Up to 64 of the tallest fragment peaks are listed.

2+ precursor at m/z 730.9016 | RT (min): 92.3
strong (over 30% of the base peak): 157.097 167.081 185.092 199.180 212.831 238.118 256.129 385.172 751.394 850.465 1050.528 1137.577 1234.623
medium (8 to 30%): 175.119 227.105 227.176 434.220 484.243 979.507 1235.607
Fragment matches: 175.119 = y1, 434.220 = y4, 751.394 = y7, 850.465 = y8, 979.507 = y9, 1137.577 = y11, 1234.623 = y12, 227.176 = b2, 199.180 = a2, 157.097 = internal VG, 167.081 = internal PS-18, 185.092 = internal PS, 238.118 = internal PSA-18, 256.129 = internal PSA, 385.172 = internal PSAE, 484.243 = internal PSAEV
Call: LLPSAEVGFLGMAR [high, 99%]
Modifications: none; Elemental formula: C66H109N17O18S; Calculated mass: 1459.7857 Da; Intensity explained: 87%; Precursor neutral mass: 1459.789 Da; Residues whose order the peaks leave open: S4-A5, G8-L10, G11-A13

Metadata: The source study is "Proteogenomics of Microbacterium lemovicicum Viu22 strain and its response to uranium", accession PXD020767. Species: Microbacterium sp. LEw-1055. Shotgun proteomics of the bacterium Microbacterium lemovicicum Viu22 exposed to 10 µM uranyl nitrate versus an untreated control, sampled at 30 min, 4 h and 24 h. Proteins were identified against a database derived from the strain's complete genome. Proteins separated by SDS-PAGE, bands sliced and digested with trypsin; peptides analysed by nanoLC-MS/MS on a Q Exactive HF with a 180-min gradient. The sample: strain: Viu22. Enzyme: trypsin. What were the spectra measured on? Q Exactive HF.